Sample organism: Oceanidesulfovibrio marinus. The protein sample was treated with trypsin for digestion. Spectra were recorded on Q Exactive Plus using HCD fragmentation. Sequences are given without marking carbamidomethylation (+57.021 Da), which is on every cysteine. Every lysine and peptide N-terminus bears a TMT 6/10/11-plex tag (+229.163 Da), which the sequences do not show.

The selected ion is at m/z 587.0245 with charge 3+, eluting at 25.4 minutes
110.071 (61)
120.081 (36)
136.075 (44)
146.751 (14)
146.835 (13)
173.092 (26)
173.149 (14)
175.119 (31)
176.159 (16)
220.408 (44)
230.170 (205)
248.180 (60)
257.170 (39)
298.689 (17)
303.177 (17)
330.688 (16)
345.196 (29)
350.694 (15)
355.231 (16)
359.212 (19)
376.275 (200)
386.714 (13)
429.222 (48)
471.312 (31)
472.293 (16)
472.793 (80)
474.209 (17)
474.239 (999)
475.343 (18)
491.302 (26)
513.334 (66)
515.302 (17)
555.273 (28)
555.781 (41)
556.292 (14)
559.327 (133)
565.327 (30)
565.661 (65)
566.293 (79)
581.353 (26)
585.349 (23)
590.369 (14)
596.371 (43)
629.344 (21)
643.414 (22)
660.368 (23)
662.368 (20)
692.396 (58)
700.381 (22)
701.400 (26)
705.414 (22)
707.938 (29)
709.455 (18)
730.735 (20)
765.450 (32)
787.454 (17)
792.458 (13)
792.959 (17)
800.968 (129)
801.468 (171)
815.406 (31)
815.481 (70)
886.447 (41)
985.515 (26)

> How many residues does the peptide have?
It contains 9 residues.

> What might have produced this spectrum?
{"DEIKPQVDK": 0.99}

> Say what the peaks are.
* 230.17 = cleaved tag
* 345.20 = b1
* 376.28 = y1
* 472.29 = y8+++
* 472.79 = b4++
* 474.24 = b2
* 491.30 = y2
* 559.33 = a3
* 581.35 = precursor-NH3+++
* 585.35 = b6++
* 590.37 = y3
* 643.41 = y7++
* 692.40 = b8++
* 701.40 = y4-NH3
* 707.94 = y8++
* 815.48 = y5